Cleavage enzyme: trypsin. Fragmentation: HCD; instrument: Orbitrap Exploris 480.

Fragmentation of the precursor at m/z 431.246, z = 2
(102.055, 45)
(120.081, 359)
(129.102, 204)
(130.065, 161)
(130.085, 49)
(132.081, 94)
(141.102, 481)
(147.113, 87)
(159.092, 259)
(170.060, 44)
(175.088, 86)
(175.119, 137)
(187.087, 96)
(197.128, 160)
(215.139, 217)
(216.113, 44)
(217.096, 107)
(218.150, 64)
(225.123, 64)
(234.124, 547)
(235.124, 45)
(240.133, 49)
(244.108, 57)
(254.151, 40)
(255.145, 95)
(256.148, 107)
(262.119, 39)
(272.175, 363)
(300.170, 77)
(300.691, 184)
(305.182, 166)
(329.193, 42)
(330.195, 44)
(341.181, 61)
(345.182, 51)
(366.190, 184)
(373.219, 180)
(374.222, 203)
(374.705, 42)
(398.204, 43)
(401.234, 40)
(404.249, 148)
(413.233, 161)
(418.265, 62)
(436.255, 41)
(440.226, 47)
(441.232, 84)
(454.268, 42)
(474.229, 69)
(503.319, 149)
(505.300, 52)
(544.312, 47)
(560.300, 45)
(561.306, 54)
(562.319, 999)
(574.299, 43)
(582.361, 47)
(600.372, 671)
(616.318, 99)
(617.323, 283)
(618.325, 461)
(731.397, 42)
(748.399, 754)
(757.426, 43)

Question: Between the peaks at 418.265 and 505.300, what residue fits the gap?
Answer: The spacing comes out at 87.035. That corresponds to serine (S), residue mass 87.032.

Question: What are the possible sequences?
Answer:
#1 IWGSLSAK	near certain

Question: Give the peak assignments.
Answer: 147.113 = y1, 218.150 = y2, 305.182 = y3, 418.265 = y4, 505.300 = y5, 562.319 = y6, 748.399 = y7, 374.705 = y7++, 300.170 = b2, 129.102 = y1-H2O, 130.085 = y1-NH3, 401.234 = y4-NH3, 544.312 = y6-H2O, 366.190 = y7-NH3++, 272.175 = a2, 329.193 = a3, 159.092 = imm(W)

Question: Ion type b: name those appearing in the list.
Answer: b2.

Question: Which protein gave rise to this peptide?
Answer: Beta-hexosaminidase Amuc_2136 (Amuc_2136, B2UPR7), residues 441 to 448.